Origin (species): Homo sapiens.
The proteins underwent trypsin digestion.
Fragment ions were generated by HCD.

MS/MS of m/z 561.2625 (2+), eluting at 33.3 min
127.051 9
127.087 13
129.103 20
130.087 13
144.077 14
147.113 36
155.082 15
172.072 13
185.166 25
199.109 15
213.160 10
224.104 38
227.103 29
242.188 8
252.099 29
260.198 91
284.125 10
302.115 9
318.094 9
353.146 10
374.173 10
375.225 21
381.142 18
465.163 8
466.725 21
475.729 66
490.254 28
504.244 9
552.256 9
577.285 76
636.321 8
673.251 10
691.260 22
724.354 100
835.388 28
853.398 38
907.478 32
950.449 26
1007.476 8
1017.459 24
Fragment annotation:
147.113  y1
260.198  y2
375.225  y3
490.254  y4
577.285  y5
724.354  y6
853.398  y7
950.449  y8
475.729  y8++
1007.476  y9
504.244  y9++
172.072  b2
129.103  y1-H2O
130.087  y1-NH3
242.188  y2-H2O
835.388  y7-H2O
466.725  y8-H2O++
252.099  b3-NH3
381.142  b4-NH3
144.077  a2
552.256  precursor-H2O++
127.087  internal GP-CO
155.082  internal GP
199.109  internal PE-CO
227.103  internal PE
284.125  internal GPE
318.094  internal SN(deam)D
374.173  internal PEF
465.163  internal FSN(deam)D
691.260  internal PEFSN(deam)D
Sequences that fit:
1. NGPEFSN(deam)DIK - 0.99
Share of listed intensity explained: 82% | Taxon: Homo sapiens